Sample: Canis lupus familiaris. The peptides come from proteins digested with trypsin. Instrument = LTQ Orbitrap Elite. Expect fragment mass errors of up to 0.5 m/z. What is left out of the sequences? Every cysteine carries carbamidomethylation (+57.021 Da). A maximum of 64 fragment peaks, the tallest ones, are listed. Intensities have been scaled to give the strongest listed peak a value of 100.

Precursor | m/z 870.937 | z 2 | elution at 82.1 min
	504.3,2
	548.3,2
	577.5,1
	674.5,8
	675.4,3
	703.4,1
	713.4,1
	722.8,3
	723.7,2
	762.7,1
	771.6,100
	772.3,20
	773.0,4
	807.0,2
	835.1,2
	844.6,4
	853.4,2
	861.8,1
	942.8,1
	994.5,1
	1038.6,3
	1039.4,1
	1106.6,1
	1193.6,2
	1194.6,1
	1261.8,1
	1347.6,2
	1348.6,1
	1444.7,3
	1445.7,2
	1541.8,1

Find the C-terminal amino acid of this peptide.
K, lysine.

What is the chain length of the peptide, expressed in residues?
15 amino acid residues.

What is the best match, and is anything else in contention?
AKPPPPDEFVDCLQK - confident

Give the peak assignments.
771.6 -> y13 2+, 674.5 -> y11 2+, 1444.7 -> y12, 1038.6 -> y8, 722.8 -> y12 2+, 1347.6 -> y11, 548.3 -> y4, 1193.6 -> b11, 1445.7 -> y12 isotope, 1348.6 -> y11 isotope, 1194.6 -> b11 isotope, 1039.4 -> y8 isotope, 703.4 -> b7

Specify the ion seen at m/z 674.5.
The signal at m/z 674.5 corresponds to y11 2+, namely the last 11 residues (PPDEFVDCLQK), charge 2+.

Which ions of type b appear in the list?
b7 and b11.

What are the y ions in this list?
y4, y8, y11, y12 and y13.

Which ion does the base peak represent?
For m/z 771.6, the assignment is y13 2+: the last 13 residues (PPPPDEFVDCLQK), charge 2+.